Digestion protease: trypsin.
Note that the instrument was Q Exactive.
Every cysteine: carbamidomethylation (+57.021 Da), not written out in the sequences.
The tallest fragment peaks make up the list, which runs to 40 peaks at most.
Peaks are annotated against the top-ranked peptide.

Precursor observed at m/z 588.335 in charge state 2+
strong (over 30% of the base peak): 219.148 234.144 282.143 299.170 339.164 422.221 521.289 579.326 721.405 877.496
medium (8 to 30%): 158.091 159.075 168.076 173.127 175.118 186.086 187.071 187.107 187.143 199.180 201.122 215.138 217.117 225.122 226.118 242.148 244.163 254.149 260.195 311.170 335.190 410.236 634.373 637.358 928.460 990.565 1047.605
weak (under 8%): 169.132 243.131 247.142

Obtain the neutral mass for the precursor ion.
The expression (m/z − 1.00728) × 2 evaluates to 1174.655 Da.

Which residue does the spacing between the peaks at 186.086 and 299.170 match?
The gap amounts to 113.084; the matching residue is leucine or isoleucine (L/I) at residue mass 113.084.

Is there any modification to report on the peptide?
No, there is none to report.

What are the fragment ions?
721.405 y(7)+ | 339.164 b(4)-NH3+ | 422.221 y(4)+ | 282.143 b(3)-NH3+ | 877.496 y(9)+ | 521.289 y(5)+ | 234.144 y(2)+ | 579.326 parent-H2O++ | 299.170 b(3)+ | 186.086 b(2)+ | 201.122 int. SI | 168.076 b(2)-H2O+ | 217.117 y(2)-NH3+ | 173.127 int. SI-CO | 335.190 y(3)+ | 634.373 y(6)+ | 637.358 b(7)-H2O+ | 187.107 int. VS | 158.091 a(2)+ | 1047.605 y(11)+

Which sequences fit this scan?
QGLGVSIVSTSK, 99%

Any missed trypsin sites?
There are none.